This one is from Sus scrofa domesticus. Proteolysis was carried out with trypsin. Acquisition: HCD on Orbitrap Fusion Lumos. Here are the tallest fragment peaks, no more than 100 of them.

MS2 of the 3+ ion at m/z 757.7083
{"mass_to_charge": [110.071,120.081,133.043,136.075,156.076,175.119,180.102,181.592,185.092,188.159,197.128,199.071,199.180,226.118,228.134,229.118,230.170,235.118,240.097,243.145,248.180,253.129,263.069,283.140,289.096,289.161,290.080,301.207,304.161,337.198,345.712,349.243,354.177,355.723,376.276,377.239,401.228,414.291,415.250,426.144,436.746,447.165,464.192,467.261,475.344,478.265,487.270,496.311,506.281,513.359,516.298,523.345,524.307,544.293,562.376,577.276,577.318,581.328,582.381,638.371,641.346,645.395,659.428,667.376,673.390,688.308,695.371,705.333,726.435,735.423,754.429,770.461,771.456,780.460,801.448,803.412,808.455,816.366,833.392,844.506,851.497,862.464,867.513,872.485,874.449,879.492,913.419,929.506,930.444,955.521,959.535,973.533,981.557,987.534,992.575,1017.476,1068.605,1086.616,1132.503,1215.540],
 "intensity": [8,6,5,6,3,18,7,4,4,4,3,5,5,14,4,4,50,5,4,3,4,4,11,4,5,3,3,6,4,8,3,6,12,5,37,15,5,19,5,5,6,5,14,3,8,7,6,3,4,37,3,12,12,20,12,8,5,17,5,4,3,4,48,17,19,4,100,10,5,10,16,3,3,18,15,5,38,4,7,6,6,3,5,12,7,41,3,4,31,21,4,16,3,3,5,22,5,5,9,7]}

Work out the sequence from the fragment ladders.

Precursor (3+) at m/z 757.7083: neutral mass 2270.103 Da.

Beginning at water plus a proton (19.018), read the y ions from the C-terminus:
y1 175.119: +156.101 = R
y2 304.161: +129.042 = E
y3 464.192: +160.031 = C(+57.02)
y4 577.276: +113.084 = L/I
y5 705.333: +128.057 = Q
y6 833.392: +128.059 = Q
y7 930.444: +97.052 = P
y8 1017.476: +87.032 = S
y9 1132.503: +115.027 = D
From the last y ion to the intact peptide (MH+): 1138.61 = residues left unassigned

Beginning at a proton (1.007), read the b ions from the N-terminus:
b1 377.239: +376.232 = F with the terminal +229.16
b2 524.307: +147.068 = F
b3 581.328: +57.021 = G
b4 695.371: +114.043 = N
b5 808.455: +113.084 = L/I
b6 879.492: +71.037 = A
b7 992.575: +113.083 = L/I

Between the cleavages of b 992.575 and y 1132.503, by the precursor mass: 147.04 = M(+15.99)

The matched sequence, [TMT6plex]-FFGNLAIM[Oxidation]DSPQQIC[Carbamidomethyl]ER, has a theoretical mass of 2270.103 Da. The mass differences alone cannot distinguish L from I.

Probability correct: 0.99
Identified fragments: 175.119 (y1) | 304.161 (y2) | 464.192 (y3) | 577.276 (y4) | 705.333 (y5) | 833.392 (y6) | 930.444 (y7) | 1017.476 (y8) | 1132.503 (y9) | 377.239 (b1) | 524.307 (b2) | 581.328 (b3) | 695.371 (b4) | 808.455 (b5) | 879.492 (b6) | 992.575 (b7) | 447.165 (y3-NH3) | 688.308 (y5-NH3) | 816.366 (y6-NH3) | 913.419 (y7-NH3) | 1215.540 (y10-CH4SO) | 862.464 (b6-NH3) | 349.243 (a1) | 496.311 (a2) | 667.376 (a4) | 780.460 (a5) | 851.497 (a6) | 354.177 (internal PQQ) | 467.261 (internal PQQI) | 120.081 (imm(F)) | 133.043 (imm(C(cam))) | 230.170 (cleaved tag)
Further peaks fit a co-eluting peptide: [TMT6plex]-AIVC[Carbamidomethyl]QATLIIDGQPSVK[TMT6plex] (3+, m/z 757.78): 376.276 (y1) | 414.291 (b2) | 475.344 (y2) | 513.359 (b3) | 562.376 (y3) | 659.428 (y4) | 673.390 (b4) | 801.448 (b5) | 844.506 (y6) | 872.485 (b6) | 959.535 (y7) | 973.533 (b7) | 1086.616 (b8)